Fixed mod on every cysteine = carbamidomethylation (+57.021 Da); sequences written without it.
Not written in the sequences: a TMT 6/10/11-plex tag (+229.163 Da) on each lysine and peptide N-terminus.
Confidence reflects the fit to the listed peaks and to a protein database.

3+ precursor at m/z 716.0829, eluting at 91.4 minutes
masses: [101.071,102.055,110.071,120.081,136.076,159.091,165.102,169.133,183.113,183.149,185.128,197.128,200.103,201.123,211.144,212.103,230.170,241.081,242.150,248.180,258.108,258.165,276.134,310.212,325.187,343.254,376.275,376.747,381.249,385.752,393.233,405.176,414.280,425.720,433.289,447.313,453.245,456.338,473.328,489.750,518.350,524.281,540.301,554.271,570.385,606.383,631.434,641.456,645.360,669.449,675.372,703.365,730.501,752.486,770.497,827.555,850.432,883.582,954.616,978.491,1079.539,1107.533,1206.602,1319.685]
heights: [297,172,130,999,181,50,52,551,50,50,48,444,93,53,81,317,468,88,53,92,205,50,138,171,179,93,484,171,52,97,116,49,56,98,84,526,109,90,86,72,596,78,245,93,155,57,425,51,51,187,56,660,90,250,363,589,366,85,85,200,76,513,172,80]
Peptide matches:
* YFYFQEVLPVLAAK | 99%
Modifications: only the fixed ones
Molecular formula: C101[13C]8H162N18[15N]2O24
Monoisotopic mass: 2145.2280 Da
Precursor mass error: -0.5 ppm
Share of listed intensity explained: 72%
Bond coverage: 13 of 13
Protein's organism: Oreochromis niloticus
Neutral mass: 2145.227 Da
Fragment matches:
m/z 120.081: Imm-F
m/z 703.365: b3+
m/z 518.350: y3+
m/z 827.555: y6+
m/z 169.133: int PV-CO
m/z 447.313: y2+
m/z 1107.533: b6+
m/z 376.275: y1+
m/z 230.170: intact tag
m/z 197.128: int PV
m/z 631.434: y4+
m/z 850.432: b4+
m/z 101.071: Imm-Q
m/z 540.301: b2+
m/z 258.108: int QE
m/z 978.491: b5+
m/z 136.076: Imm-Y
m/z 1206.602: b7+
m/z 102.055: Imm-E
m/z 310.212: int VLP
m/z 276.134: int FQ
m/z 393.233: b1+
m/z 730.501: y5+
m/z 211.144: int LP
m/z 1319.685: b8+
m/z 1079.539: a6+
m/z 675.372: a3+
m/z 414.280: y6++
m/z 381.249: int PVLA
m/z 183.149: int LP-CO
m/z 405.176: int FQE
m/z 185.128: int LA

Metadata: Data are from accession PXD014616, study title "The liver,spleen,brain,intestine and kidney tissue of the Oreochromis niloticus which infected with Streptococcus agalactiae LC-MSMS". The sample was prepared from Oreochromis niloticus niloticus. Tissue lysis in urea/SDS, reduction, alkylation, trypsin digestion, TMT labelling, pooling, high-pH reversed-phase fractionation, then nanoLC C18 with Q Exactive MS/MS (m/z 350-1300). Sample conditions: fraction: 10. Enzymatic digestion was performed using trypsin. The measurements used Q Exactive as the mass spectrometer and HCD for fragmentation.